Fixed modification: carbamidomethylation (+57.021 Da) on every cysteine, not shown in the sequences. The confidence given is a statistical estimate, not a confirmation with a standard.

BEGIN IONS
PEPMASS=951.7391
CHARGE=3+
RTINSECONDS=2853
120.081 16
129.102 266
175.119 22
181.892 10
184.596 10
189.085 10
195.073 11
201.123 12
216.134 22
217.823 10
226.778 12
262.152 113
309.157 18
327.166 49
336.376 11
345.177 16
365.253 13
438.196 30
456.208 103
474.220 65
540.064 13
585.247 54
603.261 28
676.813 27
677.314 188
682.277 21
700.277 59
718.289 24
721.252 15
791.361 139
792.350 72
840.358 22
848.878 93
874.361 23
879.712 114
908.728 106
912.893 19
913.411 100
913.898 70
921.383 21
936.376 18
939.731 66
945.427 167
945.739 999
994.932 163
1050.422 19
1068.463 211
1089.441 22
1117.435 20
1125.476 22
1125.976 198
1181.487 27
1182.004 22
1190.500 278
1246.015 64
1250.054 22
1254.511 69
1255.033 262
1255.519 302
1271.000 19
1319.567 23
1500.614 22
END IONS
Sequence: ESKEEDFYEDLDRFEEN(+0.98)GTQESR - 95%
PTMs: deamidation on N17 | Chemical formula: C119H173N31O51 | Error: +2.0 ppm | Protein: Guanylate cyclase soluble subunit beta-1 (GUCY1B1, Q02153) | Location: 185-207 | Measured neutral mass: 2852.195 Da | Stretches of unproven order: Y8-E9, L11-D12, R13-F14, G18-E21
Interpreted peaks: imm. F 120.081 | y1+ 175.119 | a2+ 189.085 | int SK 216.134 | y2+ 262.152 | b3-H2O+ 327.166 | b3+ 345.177 | b4-H2O+ 456.208 | b4+ 474.220 | b5-H2O+ 585.247 | b5+ 603.261 | y6+ 677.314 | b6-H2O+ 700.277 | b6+ 718.289 | y13++ 791.361 | y7+ 792.350 | y14-NH3++ 840.358 | y14++ 848.878 | y21+++ 879.712 | y22+++ 908.728 | y8+ 921.383 | prec-H2O+++ 945.739 | y16++ 994.932 | y9+ 1050.422 | y17++ 1068.463 | y18++ 1125.976 | y19-H2O++ 1181.487 | y19++ 1190.500 | y20-H2O++ 1246.015 | y20++ 1255.033 | b12+ 1500.614

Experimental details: Sampled organism(s): Homo sapiens. Digestion was done with trypsin. Fragmentation type: HCD.